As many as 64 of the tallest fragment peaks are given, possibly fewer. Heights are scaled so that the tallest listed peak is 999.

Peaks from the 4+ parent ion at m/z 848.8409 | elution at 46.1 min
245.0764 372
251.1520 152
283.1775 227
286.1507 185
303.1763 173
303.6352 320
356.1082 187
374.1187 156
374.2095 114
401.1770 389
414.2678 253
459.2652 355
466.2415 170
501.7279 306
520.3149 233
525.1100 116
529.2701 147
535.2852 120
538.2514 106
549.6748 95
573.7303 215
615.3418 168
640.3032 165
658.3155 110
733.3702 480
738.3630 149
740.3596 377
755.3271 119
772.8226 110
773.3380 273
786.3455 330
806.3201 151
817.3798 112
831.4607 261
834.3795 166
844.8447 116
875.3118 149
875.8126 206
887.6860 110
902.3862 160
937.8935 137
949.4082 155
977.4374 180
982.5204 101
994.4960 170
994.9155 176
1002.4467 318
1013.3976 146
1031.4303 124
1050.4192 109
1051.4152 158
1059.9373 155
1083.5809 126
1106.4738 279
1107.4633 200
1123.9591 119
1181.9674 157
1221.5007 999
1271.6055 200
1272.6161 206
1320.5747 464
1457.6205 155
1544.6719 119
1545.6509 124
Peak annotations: y6 (733.3702), y8 (977.4374), y9 (1106.4738), y10 (1221.5007), y11 (1320.5747), y12 (1457.6205), y13 (1544.6719), y13 2+ (772.8226), y17 2+ (994.9155), y19 2+ (1123.9591), b2 (286.1507), b3 (401.1770), b4 (529.2701), b5 (658.3155), b6 (773.3380), b7 (902.3862), b8 (1031.4303), b9 2+ (573.7303), b14 2+ (875.3118), y18-H2O 2+ (1050.4192), b5-H2O (640.3032), b6-H2O (755.3271), b8-H2O (1013.3976), internal-ED (245.0764), internal-EDE-H2O (356.1082), internal-EDE (374.1187), b14 2+ 13C (875.8126)
Match: REDKEDEEDEEDDDVSHVDEEDC[+57.0215]LGVQ[+0.9840]R [less likely, 30%] or anything else [more likely than not, 70%]
Observed mass: 3391.334 Da

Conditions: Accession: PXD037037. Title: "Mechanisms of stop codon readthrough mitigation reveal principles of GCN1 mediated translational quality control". The study covers Caenorhabditis elegans and Homo sapiens. Cleavage enzyme: trypsin. Instrument used: Q Exactive HF. Fragmentation used: HCD.